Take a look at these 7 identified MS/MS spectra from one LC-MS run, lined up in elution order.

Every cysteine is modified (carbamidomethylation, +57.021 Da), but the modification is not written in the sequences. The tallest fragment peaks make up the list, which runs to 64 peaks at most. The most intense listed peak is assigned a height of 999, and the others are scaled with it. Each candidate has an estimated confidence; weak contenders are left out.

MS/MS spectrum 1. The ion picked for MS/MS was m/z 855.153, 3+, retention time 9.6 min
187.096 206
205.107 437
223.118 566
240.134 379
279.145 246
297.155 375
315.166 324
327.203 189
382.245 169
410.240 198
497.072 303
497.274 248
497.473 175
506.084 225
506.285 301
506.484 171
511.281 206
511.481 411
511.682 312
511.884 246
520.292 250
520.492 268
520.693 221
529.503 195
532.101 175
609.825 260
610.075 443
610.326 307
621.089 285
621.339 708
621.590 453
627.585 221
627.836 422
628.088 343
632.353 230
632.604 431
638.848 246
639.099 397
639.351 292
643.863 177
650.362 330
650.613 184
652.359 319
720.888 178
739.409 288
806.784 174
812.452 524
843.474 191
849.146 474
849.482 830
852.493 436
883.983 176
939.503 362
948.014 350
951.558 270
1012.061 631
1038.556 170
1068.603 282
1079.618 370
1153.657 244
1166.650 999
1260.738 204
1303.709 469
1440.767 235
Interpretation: EKGLIKQVVQHHSQVIYTRATK
Confidence: 99%
Marked peaks:
187.096 206 unassigned
205.107 437 unassigned
223.118 566 unassigned
240.134 379 b2-H2O
279.145 246 unassigned
297.155 375 b3-H2O
315.166 324 b3
327.203 189 int. QVV
382.245 169 unassigned
410.240 198 b4-H2O
497.072 303 unassigned
497.274 248 unassigned
497.473 175 unassigned
506.084 225 unassigned
506.285 301 unassigned
506.484 171 unassigned
511.281 206 unassigned
511.481 411 unassigned
511.682 312 unassigned
511.884 246 unassigned
520.292 250 unassigned
520.492 268 unassigned
520.693 221 unassigned
529.503 195 unassigned
532.101 175 unassigned
609.825 260 unassigned
610.075 443 unassigned
610.326 307 unassigned
621.089 285 unassigned
621.339 708 unassigned
621.590 453 unassigned
627.585 221 unassigned
627.836 422 unassigned
628.088 343 unassigned
632.353 230 unassigned
632.604 431 unassigned
638.848 246 unassigned
639.099 397 unassigned
639.351 292 unassigned
643.863 177 unassigned
650.362 330 unassigned
650.613 184 unassigned
652.359 319 y11^2
720.888 178 y12^2
739.409 288 y6
806.784 174 unassigned
812.452 524 unassigned
843.474 191 unassigned
849.146 474 precursor-H2O^3
849.482 830 precursor-NH3^3
852.493 436 y7
883.983 176 y15^2
939.503 362 y16-NH3^2
948.014 350 y16^2
951.558 270 y8
1012.061 631 y17^2
1038.556 170 unassigned
1068.603 282 y18^2
1079.618 370 y9
1153.657 244 y20^2
1166.650 999 y10
1260.738 204 b11
1303.709 469 y11
1440.767 235 y12

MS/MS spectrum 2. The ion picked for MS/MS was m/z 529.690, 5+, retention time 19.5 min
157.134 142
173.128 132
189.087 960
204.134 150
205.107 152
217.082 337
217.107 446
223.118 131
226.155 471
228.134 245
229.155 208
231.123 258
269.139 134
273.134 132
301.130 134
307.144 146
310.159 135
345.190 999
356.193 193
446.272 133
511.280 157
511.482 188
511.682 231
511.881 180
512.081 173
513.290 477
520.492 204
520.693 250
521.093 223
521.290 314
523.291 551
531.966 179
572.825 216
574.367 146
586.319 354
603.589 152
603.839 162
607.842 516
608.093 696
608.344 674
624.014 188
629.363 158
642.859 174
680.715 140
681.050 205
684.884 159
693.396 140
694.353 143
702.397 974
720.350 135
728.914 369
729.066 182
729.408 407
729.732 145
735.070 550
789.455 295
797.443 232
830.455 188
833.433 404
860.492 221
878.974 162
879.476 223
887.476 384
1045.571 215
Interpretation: DTPKYGLIYHAQLVGQASQKNKGK
Confidence: 99%
Marked peaks:
157.134 142 unassigned
173.128 132 unassigned
189.087 960 a2
204.134 150 y2
205.107 152 unassigned
217.082 337 b2
217.107 446 unassigned
223.118 131 unassigned
226.155 471 unassigned
228.134 245 unassigned
229.155 208 unassigned
231.123 258 unassigned
269.139 134 unassigned
273.134 132 unassigned
301.130 134 unassigned
307.144 146 unassigned
310.159 135 unassigned
345.190 999 unassigned
356.193 193 int. VGQA
446.272 133 y4
511.280 157 unassigned
511.482 188 unassigned
511.682 231 unassigned
511.881 180 unassigned
512.081 173 unassigned
513.290 477 unassigned
520.492 204 unassigned
520.693 250 unassigned
521.093 223 unassigned
521.290 314 unassigned
523.291 551 y10^2
531.966 179 y15^3
572.825 216 y11^2
574.367 146 y5
586.319 354 y16^3
603.589 152 unassigned
603.839 162 unassigned
607.842 516 unassigned
608.093 696 unassigned
608.344 674 unassigned
624.014 188 y17^3
629.363 158 y12^2
642.859 174 unassigned
680.715 140 y19^3
681.050 205 y19^3 13C
684.884 159 y13-NH3^2
693.396 140 y13^2
694.353 143 b12^2
702.397 974 unassigned
720.350 135 unassigned
728.914 369 y14^2
729.066 182 unassigned
729.408 407 unassigned
729.732 145 unassigned
735.070 550 y20^3
789.455 295 y7
797.443 232 y15^2
830.455 188 unassigned
833.433 404 unassigned
860.492 221 y8
878.974 162 y16^2
879.476 223 y16^2 13C
887.476 384 unassigned
1045.571 215 y10

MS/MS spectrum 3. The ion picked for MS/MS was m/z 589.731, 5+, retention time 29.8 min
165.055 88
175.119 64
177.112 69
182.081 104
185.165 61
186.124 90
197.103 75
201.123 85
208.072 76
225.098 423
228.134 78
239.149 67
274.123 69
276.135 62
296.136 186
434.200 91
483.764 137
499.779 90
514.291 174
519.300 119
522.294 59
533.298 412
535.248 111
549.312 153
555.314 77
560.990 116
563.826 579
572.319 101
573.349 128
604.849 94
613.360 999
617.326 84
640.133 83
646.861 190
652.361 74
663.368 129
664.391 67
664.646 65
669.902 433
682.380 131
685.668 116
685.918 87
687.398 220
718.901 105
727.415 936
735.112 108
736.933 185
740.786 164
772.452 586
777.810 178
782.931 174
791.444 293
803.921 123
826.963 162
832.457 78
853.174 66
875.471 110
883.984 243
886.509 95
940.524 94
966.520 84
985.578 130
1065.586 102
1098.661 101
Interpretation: ICHKISINVLNAQDIVVAGRSRQPQK
Confidence: 90%
Marked peaks:
165.055 88 unassigned
175.119 64 unassigned
177.112 69 unassigned
182.081 104 unassigned
185.165 61 unassigned
186.124 90 unassigned
197.103 75 unassigned
201.123 85 int. IS
208.072 76 unassigned
225.098 423 unassigned
228.134 78 int. IN
239.149 67 unassigned
274.123 69 b2
276.135 62 unassigned
296.136 186 unassigned
434.200 91 unassigned
483.764 137 b8^2
499.779 90 unassigned
514.291 174 y9^2
519.300 119 unassigned
522.294 59 unassigned
533.298 412 b9^2
535.248 111 unassigned
549.312 153 unassigned
555.314 77 y10-NH3^2
560.990 116 unassigned
563.826 579 y10^2
572.319 101 unassigned
573.349 128 unassigned
604.849 94 y11-NH3^2
613.360 999 y11^2
617.326 84 unassigned
640.133 83 unassigned
646.861 190 b11^2
652.361 74 b5
663.368 129 unassigned
664.391 67 unassigned
664.646 65 unassigned
669.902 433 y12^2
682.380 131 b12^2
685.668 116 unassigned
685.918 87 unassigned
687.398 220 unassigned
718.901 105 y13-NH3^2
727.415 936 y13^2
735.112 108 unassigned
736.933 185 unassigned
740.786 164 unassigned
772.452 586 unassigned
777.810 178 unassigned
782.931 174 y14-NH3^2
791.444 293 y14^2
803.921 123 b14^2
826.963 162 y15^2
832.457 78 unassigned
853.174 66 unassigned
875.471 110 y16-NH3^2
883.984 243 y16^2
886.509 95 unassigned
940.524 94 y17^2
966.520 84 b8
985.578 130 unassigned
1065.586 102 b9
1098.661 101 unassigned
Further peaks fit a co-eluting peptide: SHAVFQIVLRPQGSTK, 3+, precursor 590.00. Ions: 225.098 is b2, 296.136 is b3, 617.326 is y6, 886.509 is y8, 985.578 is y9, 1098.661 is y10

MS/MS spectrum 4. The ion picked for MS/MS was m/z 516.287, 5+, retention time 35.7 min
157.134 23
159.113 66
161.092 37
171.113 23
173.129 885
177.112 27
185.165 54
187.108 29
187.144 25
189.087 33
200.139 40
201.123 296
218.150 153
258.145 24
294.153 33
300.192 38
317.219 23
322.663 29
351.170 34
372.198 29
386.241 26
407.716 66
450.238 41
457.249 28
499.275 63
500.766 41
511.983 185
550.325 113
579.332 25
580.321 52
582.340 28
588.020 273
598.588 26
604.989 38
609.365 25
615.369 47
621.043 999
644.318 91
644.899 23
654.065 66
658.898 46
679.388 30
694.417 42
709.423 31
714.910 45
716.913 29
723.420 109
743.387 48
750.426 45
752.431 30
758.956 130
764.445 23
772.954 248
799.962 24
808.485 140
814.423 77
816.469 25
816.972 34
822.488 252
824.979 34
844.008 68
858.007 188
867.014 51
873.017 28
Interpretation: STIKFQMKKVLCLSVAVGHVGM(+15.99)K
Confidence: 90%
Marked peaks:
157.134 23 unassigned
159.113 66 unassigned
161.092 37 a2
171.113 23 unassigned
173.129 885 unassigned
177.112 27 unassigned
185.165 54 unassigned
187.108 29 unassigned
187.144 25 unassigned
189.087 33 b2
200.139 40 unassigned
201.123 296 unassigned
218.150 153 unassigned
258.145 24 unassigned
294.153 33 unassigned
300.192 38 unassigned
317.219 23 unassigned
322.663 29 y6^2
351.170 34 y3
372.198 29 y7^2
386.241 26 y4-CH4SO
407.716 66 y8^2
450.238 41 y4
457.249 28 y9^2
499.275 63 unassigned
500.766 41 y10^2
511.983 185 unassigned
550.325 113 unassigned
579.332 25 unassigned
580.321 52 y6-CH4SO
582.340 28 unassigned
588.020 273 unassigned
598.588 26 unassigned
604.989 38 unassigned
609.365 25 unassigned
615.369 47 unassigned
621.043 999 unassigned
644.318 91 y6
644.899 23 unassigned
654.065 66 unassigned
658.898 46 unassigned
679.388 30 y7-CH4SO
694.417 42 unassigned
709.423 31 unassigned
714.910 45 unassigned
716.913 29 unassigned
723.420 109 unassigned
743.387 48 y7
750.426 45 y8-CH4SO
752.431 30 unassigned
758.956 130 unassigned
764.445 23 unassigned
772.954 248 unassigned
799.962 24 unassigned
808.485 140 unassigned
814.423 77 y8
816.469 25 unassigned
816.972 34 unassigned
822.488 252 unassigned
824.979 34 unassigned
844.008 68 unassigned
858.007 188 unassigned
867.014 51 unassigned
873.017 28 unassigned

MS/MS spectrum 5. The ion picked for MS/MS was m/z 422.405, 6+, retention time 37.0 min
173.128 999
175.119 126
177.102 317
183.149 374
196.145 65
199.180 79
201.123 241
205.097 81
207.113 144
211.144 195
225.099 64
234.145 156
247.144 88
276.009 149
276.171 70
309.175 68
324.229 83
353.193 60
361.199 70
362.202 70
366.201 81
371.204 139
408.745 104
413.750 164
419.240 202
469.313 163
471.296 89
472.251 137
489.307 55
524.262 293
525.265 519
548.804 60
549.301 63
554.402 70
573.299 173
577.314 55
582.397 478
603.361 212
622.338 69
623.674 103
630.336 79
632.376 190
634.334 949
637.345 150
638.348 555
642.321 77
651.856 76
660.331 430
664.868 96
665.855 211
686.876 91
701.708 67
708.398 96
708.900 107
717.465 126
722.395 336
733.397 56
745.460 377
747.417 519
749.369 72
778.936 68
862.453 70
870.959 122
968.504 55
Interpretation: LSILSFKGAFHGRTLGALSTTHSK
Confidence: 90%
Marked peaks:
173.128 999 a2
175.119 126 unassigned
177.102 317 y3-H2O^2
183.149 374 unassigned
196.145 65 unassigned
199.180 79 unassigned
201.123 241 b2
205.097 81 unassigned
207.113 144 unassigned
211.144 195 unassigned
225.099 64 unassigned
234.145 156 y2
247.144 88 unassigned
276.009 149 unassigned
276.171 70 unassigned
309.175 68 unassigned
324.229 83 unassigned
353.193 60 y3-H2O
361.199 70 unassigned
362.202 70 unassigned
366.201 81 unassigned
371.204 139 y3
408.745 104 unassigned
413.750 164 unassigned
419.240 202 unassigned
469.313 163 unassigned
471.296 89 unassigned
472.251 137 y4
489.307 55 unassigned
524.262 293 unassigned
525.265 519 unassigned
548.804 60 unassigned
549.301 63 y11-H2O^2
554.402 70 unassigned
573.299 173 y5
577.314 55 unassigned
582.397 478 unassigned
603.361 212 unassigned
622.338 69 unassigned
623.674 103 y18^3
630.336 79 unassigned
632.376 190 unassigned
634.334 949 unassigned
637.345 150 unassigned
638.348 555 unassigned
642.321 77 y6-H2O
651.856 76 unassigned
660.331 430 y6
664.868 96 y13^2
665.855 211 unassigned
686.876 91 unassigned
701.708 67 y20^3
708.398 96 unassigned
708.900 107 unassigned
717.465 126 unassigned
722.395 336 unassigned
733.397 56 y14^2
745.460 377 unassigned
747.417 519 unassigned
749.369 72 unassigned
778.936 68 unassigned
862.453 70 y17-NH3^2
870.959 122 y17^2
968.504 55 unassigned

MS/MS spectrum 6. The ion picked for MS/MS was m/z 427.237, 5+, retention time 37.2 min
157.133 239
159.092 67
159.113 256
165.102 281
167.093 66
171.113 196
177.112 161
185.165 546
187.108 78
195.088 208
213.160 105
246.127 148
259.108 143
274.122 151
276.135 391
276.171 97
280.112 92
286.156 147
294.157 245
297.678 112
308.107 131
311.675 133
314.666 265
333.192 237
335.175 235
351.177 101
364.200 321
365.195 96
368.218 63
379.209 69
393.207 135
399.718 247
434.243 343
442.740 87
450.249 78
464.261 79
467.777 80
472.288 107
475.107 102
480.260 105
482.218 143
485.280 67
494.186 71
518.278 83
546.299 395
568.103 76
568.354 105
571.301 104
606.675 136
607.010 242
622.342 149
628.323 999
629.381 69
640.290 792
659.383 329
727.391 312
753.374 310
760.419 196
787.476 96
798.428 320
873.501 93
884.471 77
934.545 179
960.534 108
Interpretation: FQMKKVLCLSVAVGHVGMK
Confidence: 90%
Marked peaks:
157.133 239 unassigned
159.092 67 unassigned
159.113 256 unassigned
165.102 281 unassigned
167.093 66 unassigned
171.113 196 unassigned
177.112 161 unassigned
185.165 546 unassigned
187.108 78 unassigned
195.088 208 unassigned
213.160 105 unassigned
246.127 148 unassigned
259.108 143 b2-NH3
274.122 151 unassigned
276.135 391 b2
276.171 97 unassigned
280.112 92 unassigned
286.156 147 y5^2
294.157 245 int. VGH
297.678 112 unassigned
308.107 131 unassigned
311.675 133 unassigned
314.666 265 y6^2
333.192 237 unassigned
335.175 235 y3
351.177 101 int. GHVG
364.200 321 y7^2
365.195 96 int. AVGH
368.218 63 unassigned
379.209 69 unassigned
393.207 135 unassigned
399.718 247 y8^2
434.243 343 y4
442.740 87 unassigned
450.249 78 unassigned
464.261 79 unassigned
467.777 80 unassigned
472.288 107 unassigned
475.107 102 unassigned
480.260 105 unassigned
482.218 143 unassigned
485.280 67 unassigned
494.186 71 unassigned
518.278 83 b8^2
546.299 395 unassigned
568.103 76 unassigned
568.354 105 unassigned
571.301 104 y5
606.675 136 unassigned
607.010 242 unassigned
622.342 149 unassigned
628.323 999 y6
629.381 69 unassigned
640.290 792 unassigned
659.383 329 unassigned
727.391 312 y7
753.374 310 unassigned
760.419 196 unassigned
787.476 96 unassigned
798.428 320 y8
873.501 93 unassigned
884.471 77 unassigned
934.545 179 unassigned
960.534 108 unassigned

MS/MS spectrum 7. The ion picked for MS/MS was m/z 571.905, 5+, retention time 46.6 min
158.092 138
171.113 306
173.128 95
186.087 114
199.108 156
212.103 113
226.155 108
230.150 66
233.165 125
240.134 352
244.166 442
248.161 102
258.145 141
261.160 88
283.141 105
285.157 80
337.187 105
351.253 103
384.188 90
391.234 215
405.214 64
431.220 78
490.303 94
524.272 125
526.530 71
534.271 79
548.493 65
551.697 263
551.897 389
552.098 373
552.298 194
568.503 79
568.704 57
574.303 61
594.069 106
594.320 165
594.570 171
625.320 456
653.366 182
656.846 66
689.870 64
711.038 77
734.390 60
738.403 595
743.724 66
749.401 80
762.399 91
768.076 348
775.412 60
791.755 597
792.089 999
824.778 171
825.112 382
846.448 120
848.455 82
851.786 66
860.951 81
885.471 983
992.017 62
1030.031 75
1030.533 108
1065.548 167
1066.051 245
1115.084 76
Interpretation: TPNAVAGAVSRAWWRWQHKYVFPK
Confidence: 90%
Marked peaks:
158.092 138 unassigned
171.113 306 a2
173.128 95 unassigned
186.087 114 unassigned
199.108 156 b2
212.103 113 unassigned
226.155 108 y2-H2O
230.150 66 unassigned
233.165 125 unassigned
240.134 352 int. AVS-H2O
244.166 442 y2
248.161 102 unassigned
258.145 141 int. AVS
261.160 88 y6^3
283.141 105 int. PNA
285.157 80 a3
337.187 105 unassigned
351.253 103 unassigned
384.188 90 b4
391.234 215 y3
405.214 64 unassigned
431.220 78 unassigned
490.303 94 y4
524.272 125 unassigned
526.530 71 unassigned
534.271 79 unassigned
548.493 65 unassigned
551.697 263 y23^5
551.897 389 y23^5 13C
552.098 373 y23^5 13C2
552.298 194 y23^5 13C3
568.503 79 precursor-NH3^5
568.704 57 precursor-NH3^5 13C
574.303 61 unassigned
594.069 106 unassigned
594.320 165 unassigned
594.570 171 unassigned
625.320 456 unassigned
653.366 182 y5
656.846 66 unassigned
689.870 64 unassigned
711.038 77 unassigned
734.390 60 unassigned
738.403 595 unassigned
743.724 66 unassigned
749.401 80 unassigned
762.399 91 unassigned
768.076 348 y18^3
775.412 60 unassigned
791.755 597 y19^3
792.089 999 y19^3 13C
824.778 171 y20^3
825.112 382 y20^3 13C
846.448 120 unassigned
848.455 82 y21^3
851.786 66 unassigned
860.951 81 unassigned
885.471 983 unassigned
992.017 62 unassigned
1030.031 75 unassigned
1030.533 108 unassigned
1065.548 167 unassigned
1066.051 245 unassigned
1115.084 76 unassigned

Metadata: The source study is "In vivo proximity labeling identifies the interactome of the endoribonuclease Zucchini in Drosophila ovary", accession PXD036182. Sample species: Drosophila melanogaster. Sample conditions: material: ovary; genotype: transgenic Zucchini-TurboID; treatment: bait: Zucchini-TurboID; extract: streptavidin-enriched biotinylated peptides. Digest: trypsin. Instrument and fragmentation method: Orbitrap Eclipse, HCD.